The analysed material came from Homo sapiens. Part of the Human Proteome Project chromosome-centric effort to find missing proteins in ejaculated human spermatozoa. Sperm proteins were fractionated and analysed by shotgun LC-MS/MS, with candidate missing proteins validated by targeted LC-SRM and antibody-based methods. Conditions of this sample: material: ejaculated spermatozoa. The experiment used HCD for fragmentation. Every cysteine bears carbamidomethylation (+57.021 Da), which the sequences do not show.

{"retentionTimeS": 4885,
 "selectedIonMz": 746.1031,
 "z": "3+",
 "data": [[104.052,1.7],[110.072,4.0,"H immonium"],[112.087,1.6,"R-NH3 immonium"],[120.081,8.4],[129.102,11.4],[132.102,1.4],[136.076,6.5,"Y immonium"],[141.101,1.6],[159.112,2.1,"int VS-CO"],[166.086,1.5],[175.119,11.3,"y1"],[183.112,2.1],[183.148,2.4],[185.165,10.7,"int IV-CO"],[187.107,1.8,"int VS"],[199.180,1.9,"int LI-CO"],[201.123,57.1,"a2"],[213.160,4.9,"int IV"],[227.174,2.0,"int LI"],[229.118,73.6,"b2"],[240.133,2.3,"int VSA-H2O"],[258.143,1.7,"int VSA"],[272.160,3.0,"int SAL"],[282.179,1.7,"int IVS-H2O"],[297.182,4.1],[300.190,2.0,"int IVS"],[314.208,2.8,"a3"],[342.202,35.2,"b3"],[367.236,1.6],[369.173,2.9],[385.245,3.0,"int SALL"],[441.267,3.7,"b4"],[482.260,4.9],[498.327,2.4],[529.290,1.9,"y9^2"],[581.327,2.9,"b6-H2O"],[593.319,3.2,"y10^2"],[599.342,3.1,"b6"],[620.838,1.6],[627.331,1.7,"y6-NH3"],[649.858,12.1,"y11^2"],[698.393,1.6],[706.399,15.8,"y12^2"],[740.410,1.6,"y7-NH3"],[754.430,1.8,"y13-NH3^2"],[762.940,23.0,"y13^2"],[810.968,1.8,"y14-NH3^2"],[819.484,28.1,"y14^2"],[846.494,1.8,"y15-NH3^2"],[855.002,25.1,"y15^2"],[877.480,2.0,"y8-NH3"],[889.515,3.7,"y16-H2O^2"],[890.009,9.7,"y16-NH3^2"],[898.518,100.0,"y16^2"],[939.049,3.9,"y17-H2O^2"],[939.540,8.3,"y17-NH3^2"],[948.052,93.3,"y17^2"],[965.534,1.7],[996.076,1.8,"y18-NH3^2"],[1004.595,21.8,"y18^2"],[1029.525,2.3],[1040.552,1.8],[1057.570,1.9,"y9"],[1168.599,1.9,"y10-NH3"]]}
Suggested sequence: DLIVSALLLIQYHLAQGGRR 99%
Modifications: none
Monoisotopic mass: 2235.2852 Da
Cleavages seen: 11 of 19
Source protein: A-kinase anchor protein 3 (AKAP3, O75969)
Species: Homo sapiens
Precursor neutral mass: 2235.287 Da